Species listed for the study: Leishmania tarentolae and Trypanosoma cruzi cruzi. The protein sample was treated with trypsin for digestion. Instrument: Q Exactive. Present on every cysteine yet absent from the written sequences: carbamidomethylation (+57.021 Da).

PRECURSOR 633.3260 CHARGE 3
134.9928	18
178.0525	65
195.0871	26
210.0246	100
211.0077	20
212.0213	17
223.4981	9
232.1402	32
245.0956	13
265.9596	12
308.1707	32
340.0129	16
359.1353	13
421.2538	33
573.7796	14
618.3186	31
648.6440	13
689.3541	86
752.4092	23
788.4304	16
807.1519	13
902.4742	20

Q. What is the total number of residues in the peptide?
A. It has 18 residues.

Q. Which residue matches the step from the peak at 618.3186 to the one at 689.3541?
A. The difference is 71.0355, which corresponds to alanine (A), residue mass 71.0371.

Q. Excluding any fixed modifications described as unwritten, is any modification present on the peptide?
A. Yes. The peptide carries the following: oxidation on M9.

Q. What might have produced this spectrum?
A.
#1 GHLLPSFPM(ox)NVASAIDGR, confident

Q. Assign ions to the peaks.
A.
b2: 195.0871
y2: 232.1402
internal-PM(ox): 245.0956
b3: 308.1707
internal-PM(ox)N: 359.1353
b4: 421.2538
y11^2: 573.7796
y6: 618.3186
y7: 689.3541
b7: 752.4092
y8: 788.4304
y9: 902.4742